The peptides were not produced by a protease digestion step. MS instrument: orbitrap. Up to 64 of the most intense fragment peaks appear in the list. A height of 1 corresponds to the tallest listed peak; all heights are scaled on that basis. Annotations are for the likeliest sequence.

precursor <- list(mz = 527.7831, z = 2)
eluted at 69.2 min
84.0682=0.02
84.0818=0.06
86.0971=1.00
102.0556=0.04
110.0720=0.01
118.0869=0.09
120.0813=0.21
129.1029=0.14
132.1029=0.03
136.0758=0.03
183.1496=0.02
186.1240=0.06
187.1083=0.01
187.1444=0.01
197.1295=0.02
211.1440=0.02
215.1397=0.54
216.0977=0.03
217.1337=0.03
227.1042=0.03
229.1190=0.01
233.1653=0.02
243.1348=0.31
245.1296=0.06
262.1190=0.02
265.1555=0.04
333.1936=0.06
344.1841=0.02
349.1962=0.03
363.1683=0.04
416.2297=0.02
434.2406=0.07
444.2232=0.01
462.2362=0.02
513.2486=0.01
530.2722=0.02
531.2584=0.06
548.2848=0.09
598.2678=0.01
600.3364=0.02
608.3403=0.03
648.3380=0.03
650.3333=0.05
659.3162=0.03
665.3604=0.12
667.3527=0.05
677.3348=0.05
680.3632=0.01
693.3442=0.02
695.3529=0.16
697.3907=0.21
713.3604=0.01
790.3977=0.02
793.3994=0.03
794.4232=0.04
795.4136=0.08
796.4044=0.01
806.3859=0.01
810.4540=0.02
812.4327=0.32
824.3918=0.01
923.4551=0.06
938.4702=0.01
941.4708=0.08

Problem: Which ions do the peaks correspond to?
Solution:
86.0971 L/I immonium
215.1397 a2
812.4327 y7
243.1348 b2
120.0813 F immonium
665.3604 y6
118.0869 y1
941.4708 y8
795.4136 y7-NH3
434.2406 internal-FGKT
186.1240 internal-GK
333.1936 internal-FGK
923.4551 y8-H2O
84.0818 K-NH3 immonium
265.1555 y2
102.0556 E immonium
794.4232 y7-H2O
363.1683 internal-TNF
216.0977 internal-TN
648.3380 y6-NH3
608.3403 y5
462.2362 y4-H2O
790.3977 b7
262.1190 internal-NF

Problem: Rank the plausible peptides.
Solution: {"IEFGKTNFV": "confident"}

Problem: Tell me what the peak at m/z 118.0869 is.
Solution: m/z 118.0869: y1, the last residue (V), charge 1+.

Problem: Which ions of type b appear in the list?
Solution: b2 and b7.

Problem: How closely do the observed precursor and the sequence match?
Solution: Taking 527.7820 as the calculated m/z, the error equals +2.0 ppm.